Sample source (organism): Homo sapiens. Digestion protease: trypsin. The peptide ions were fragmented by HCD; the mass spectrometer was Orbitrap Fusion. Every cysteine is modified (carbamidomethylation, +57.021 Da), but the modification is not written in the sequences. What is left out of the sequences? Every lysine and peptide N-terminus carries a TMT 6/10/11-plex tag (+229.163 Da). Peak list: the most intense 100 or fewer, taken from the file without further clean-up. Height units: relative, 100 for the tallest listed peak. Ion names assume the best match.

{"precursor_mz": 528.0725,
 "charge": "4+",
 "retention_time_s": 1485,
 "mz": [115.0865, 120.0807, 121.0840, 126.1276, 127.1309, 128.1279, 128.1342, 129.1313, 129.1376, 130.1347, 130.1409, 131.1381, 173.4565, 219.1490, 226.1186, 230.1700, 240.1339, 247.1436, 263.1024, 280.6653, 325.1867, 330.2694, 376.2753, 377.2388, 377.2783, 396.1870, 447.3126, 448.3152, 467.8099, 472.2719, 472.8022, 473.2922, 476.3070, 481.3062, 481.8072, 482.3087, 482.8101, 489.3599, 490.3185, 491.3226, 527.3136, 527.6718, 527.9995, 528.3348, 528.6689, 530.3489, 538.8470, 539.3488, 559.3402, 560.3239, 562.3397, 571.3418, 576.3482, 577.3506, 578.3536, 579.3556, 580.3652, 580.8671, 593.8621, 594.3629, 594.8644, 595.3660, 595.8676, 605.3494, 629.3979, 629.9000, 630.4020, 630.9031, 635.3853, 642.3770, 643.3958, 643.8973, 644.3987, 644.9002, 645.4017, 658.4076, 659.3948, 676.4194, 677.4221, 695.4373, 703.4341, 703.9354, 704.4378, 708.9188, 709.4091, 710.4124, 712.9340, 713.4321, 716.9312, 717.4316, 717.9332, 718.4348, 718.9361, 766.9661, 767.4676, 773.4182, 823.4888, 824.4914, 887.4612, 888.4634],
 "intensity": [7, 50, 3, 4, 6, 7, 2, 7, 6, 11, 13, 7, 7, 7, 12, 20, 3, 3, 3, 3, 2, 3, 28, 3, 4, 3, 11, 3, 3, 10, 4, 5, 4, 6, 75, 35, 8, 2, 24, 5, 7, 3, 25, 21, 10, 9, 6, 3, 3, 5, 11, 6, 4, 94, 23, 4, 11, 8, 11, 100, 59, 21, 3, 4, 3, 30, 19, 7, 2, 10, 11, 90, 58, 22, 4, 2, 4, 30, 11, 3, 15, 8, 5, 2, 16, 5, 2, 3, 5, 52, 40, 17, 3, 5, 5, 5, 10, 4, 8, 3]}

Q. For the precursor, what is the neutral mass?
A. 2108.261 Da, from (m/z − 1.00728) × 4.

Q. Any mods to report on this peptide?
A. Negative.

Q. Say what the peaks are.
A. [(376.2753, "y1 +K"), (490.3185, "y2 +N"), (577.3506, "y3 +S"), (676.4194, "y4 +V"), (823.4888, "y5 +F"), (377.2388, "b1 +F"), (476.3070, "b2 +V"), (605.3494, "b3 +E"), (481.8072, "b4^2 +K"), (594.3629, "b6^2 +PQ"), (643.8973, "b7^2 +V"), (717.4316, "b8^2 +F"), (766.9661, "b9^2 +V"), (473.2922, "y2-NH3"), (559.3402, "y3-H2O"), (560.3239, "y3-NH3"), (280.6653, "y3-NH3^2"), (658.4076, "y4-H2O"), (659.3948, "y4-NH3"), (472.8022, "b4-H2O^2"), (635.3853, "b7-NH3^2"), (708.9188, "b8-NH3^2"), (219.1490, "int(VF-CO)"), (226.1186, "int(PQ)"), (247.1436, "int(VF)"), (325.1867, "int(PQV)"), (120.0807, "imm. F"), (230.1700, "cleaved tag"), (126.1276, "reporter"), (127.1309, "reporter"), (128.1279, "reporter"), (128.1342, "reporter"), (129.1313, "reporter"), (129.1376, "reporter"), (130.1347, "reporter"), (130.1409, "reporter"), (131.1381, "reporter"), (121.0840, "imm. F isotope"), (377.2783, "y1 isotope"), (482.3087, "b4^2 isotope"), (482.8101, "b4^2 2nd isotope"), (491.3226, "y2 isotope"), (578.3536, "y3 isotope"), (579.3556, "y3 2nd isotope"), (594.8644, "b6^2 isotope"), (595.3660, "b6^2 2nd isotope"), (595.8676, "b6^2 3rd isotope"), (644.3987, "b7^2 isotope"), (644.9002, "b7^2 2nd isotope"), (645.4017, "b7^2 3rd isotope"), (677.4221, "y4 isotope"), (717.9332, "b8^2 isotope"), (718.4348, "b8^2 2nd isotope"), (718.9361, "b8^2 3rd isotope"), (767.4676, "b9^2 isotope"), (824.4914, "y5 isotope")]

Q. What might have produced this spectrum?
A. FVEKPQVFVSNK 99%